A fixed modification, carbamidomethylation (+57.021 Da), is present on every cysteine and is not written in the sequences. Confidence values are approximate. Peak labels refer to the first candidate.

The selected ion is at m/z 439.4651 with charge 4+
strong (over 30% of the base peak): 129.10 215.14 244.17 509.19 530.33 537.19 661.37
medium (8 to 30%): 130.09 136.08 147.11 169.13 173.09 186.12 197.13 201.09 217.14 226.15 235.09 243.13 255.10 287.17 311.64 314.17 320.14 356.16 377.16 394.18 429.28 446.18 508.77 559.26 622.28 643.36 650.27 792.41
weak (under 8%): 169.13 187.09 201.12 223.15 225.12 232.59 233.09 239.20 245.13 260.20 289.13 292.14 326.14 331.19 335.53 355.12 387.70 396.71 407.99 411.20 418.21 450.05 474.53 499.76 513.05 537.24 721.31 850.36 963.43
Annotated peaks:
* 147.11 = y1 +K
* 244.17 = y2 +P
* 429.28 = y4 +GK
* 530.33 = y5 +T
* 661.37 = y6 +M
* 331.19 = y6 2+
* 792.41 = y7 +M
* 396.71 = y7 2+
* 320.14 = b3 +(-18.01)-EAH
* 377.16 = b4 +G
* 537.19 = b5 +C
* 650.27 = b6 +L
* 721.31 = b7 +A
* 850.36 = b8 +E
* 963.43 = b9 +L
* 129.10 = y1-H2O
* 130.09 = y1-NH3
* 226.15 = y2-H2O
* 643.36 = y6-H2O
* 387.70 = y7-H2O 2+
* 508.77 = y9-H2O 2+
* 292.14 = a3
* 509.19 = a5
* 622.28 = a6
* 173.09 = int AE-CO
* 186.12 = int GK
* 201.09 = int AE
* 215.14 = int EL-CO
* 217.14 = int LM-CO
* 225.12 = int EL-H2O
* 233.09 = int MT
* 243.13 = int EL
* 245.13 = int LM
* 287.17 = int TGK
* 314.17 = int LAE
* 355.12 = int HGC
* 418.21 = int MTGK
Top hit: (-18.01)-EAHGCLAELMMTGKPK (toss-up)

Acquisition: Organism of origin: Trichoplusia ni. Sample details: strain: High Five cells; material: purified recombinant human UBR4/KCMF1/CALM1 complex with copurified insect proteins; extract: HisTrap affinity and size-exclusion purification. Proteolysis: trypsin. Peptides were fragmented with HCD and the spectra were recorded on Orbitrap Exploris 480.